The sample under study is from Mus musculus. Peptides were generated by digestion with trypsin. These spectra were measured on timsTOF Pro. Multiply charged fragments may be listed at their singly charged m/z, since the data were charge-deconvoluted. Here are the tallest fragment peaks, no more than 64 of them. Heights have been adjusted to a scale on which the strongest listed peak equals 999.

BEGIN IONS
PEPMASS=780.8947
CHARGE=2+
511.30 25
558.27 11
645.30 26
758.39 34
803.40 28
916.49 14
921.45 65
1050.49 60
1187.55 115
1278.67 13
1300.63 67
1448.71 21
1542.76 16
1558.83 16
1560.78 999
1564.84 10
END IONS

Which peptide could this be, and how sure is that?
  LFIHEYISGYYR	99%

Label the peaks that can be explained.
- 558.27: y_4
- 645.30: y_5
- 758.39: y_6
- 921.45: y_7
- 1050.49: y_8
- 1187.55: y_9
- 1300.63: y_10
- 511.30: b_4
- 803.40: b_6
- 916.49: b_7
- 1560.78: precursor

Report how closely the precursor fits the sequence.
The m/z calculates to 780.8959, so the error is -1.5 ppm.

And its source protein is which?
Broad substrate specificity ATP-binding cassette transporter ABCG2 (Abcg2, Q7TMS5), residues 454 to 465.

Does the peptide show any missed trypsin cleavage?
Count: 0.